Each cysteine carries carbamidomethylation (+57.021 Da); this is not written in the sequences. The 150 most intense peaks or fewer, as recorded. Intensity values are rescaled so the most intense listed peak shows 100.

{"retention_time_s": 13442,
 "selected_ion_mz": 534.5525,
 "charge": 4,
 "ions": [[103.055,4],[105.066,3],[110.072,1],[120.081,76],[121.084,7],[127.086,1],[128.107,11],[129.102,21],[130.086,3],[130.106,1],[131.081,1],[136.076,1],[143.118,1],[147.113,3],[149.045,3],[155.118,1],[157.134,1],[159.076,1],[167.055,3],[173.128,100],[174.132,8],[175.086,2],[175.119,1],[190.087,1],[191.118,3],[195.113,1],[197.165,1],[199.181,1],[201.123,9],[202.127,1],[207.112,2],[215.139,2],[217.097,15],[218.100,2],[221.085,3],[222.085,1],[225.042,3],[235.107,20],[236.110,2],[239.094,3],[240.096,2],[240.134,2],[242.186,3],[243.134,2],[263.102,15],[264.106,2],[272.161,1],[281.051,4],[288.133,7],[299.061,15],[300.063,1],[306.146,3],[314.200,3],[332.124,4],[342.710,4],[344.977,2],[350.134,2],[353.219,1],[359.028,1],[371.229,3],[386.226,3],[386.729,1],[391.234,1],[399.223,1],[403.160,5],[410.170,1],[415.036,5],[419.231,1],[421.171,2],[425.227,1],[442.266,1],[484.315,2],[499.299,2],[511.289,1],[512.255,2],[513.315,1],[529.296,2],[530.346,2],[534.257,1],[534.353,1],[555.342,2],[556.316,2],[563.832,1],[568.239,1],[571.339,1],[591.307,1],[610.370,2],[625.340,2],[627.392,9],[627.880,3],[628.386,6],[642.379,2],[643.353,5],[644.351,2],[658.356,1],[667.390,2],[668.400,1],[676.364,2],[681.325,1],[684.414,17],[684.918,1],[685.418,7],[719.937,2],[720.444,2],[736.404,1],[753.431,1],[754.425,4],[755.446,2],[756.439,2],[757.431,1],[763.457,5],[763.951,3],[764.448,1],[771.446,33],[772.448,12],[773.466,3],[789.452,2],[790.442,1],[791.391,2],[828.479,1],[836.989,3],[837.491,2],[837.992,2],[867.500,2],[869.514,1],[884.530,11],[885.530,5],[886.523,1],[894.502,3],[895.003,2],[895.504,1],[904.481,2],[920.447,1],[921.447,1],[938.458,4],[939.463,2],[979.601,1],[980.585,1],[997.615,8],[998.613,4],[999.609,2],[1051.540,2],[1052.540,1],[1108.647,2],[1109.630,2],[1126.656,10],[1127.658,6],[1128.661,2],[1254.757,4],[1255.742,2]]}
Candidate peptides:
1. SIFDFSALKELLSGPNRLK | 0.99
Modifications: none | Chemical formula: C98H159N25O28 | Monoisotopic mass: 2134.1786 Da | Intensity explained: 75% | Source protein: Phosphoglucomutase-1 (PGM1, P36871) | Protein's organism: Homo sapiens | Precursor neutral mass: 2134.181 Da | Residues the ladder does not order: S1-I2, A7-L8, P15-L18
Labelled peaks: 120.081: F immonium, 121.084: F immonium iso1, 129.102: y1-H2O, 130.086: y1-NH3, 130.106: y1-H2O iso1, 131.081: int SA-CO, 147.113: y1, 159.076: int SA, 173.128: a2, 174.132: a2 iso1, 201.123: b2, 202.127: b2 iso1, 207.112: int FS-CO, 215.139: int EL-CO, 217.097: int FS-H2O, 218.100: int FS-H2O iso1, 235.107: int FS, 236.110: int FS iso1, 242.186: y2-H2O, 243.134: int EL, 263.102: int FD, 264.106: int FD iso1, 272.161: int SAL, 288.133: int FSA-H2O, 306.146: int FSA, 314.200: y5²⁺, 332.124: int DFS-H2O, 342.710: y6²⁺, 350.134: int DFS, 353.219: int LKE-H2O, 371.229: int LKE, 386.226: y7²⁺, 386.729: y7²⁺ iso1, 410.170: int FDF, 419.231: int FSAL, 421.171: int DFSA, 425.227: int GPNR, 442.266: int ALKE, 484.315: int LKEL, 513.315: y4-NH3, 563.832: y10²⁺, 610.370: y5-NH3, 627.392: y5, 627.880: y11²⁺, 667.390: y6-NH3, 668.400: y6-NH3 iso1, 684.414: y6, 685.418: y6 iso1, 719.937: y13²⁺, 720.444: y13²⁺ iso1, 753.431: y7-H2O, 754.425: y7-NH3, 763.457: y14²⁺, 771.446: y7, 772.448: y7 iso1, 828.479: y15-NH3²⁺, 836.989: y15²⁺, 837.491: y15²⁺ iso1, 837.992: y15²⁺ iso2, 867.500: y8-NH3, 884.530: y8, 885.530: y8 iso1, 894.502: y16²⁺, 895.003: y16²⁺ iso1, 895.504: y16²⁺ iso2, 979.601: y9-H2O, 980.585: y9-NH3, 997.615: y9, 998.613: y9 iso1, 999.609: y9 iso2, 1108.647: y10-H2O, 1109.630: y10-NH3, 1126.656: y10, 1127.658: y10 iso1, 1128.661: y10 iso2, 1254.757: y11

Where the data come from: The sample material stems from Homo sapiens. Experimental condition: material: primary fibroblasts; treatment: interleukin 1-beta; extract: cytoplasmic fraction; method: Q Exactive, data-dependent, label-free. Cleaved with trypsin. Method used for fragmentation: HCD.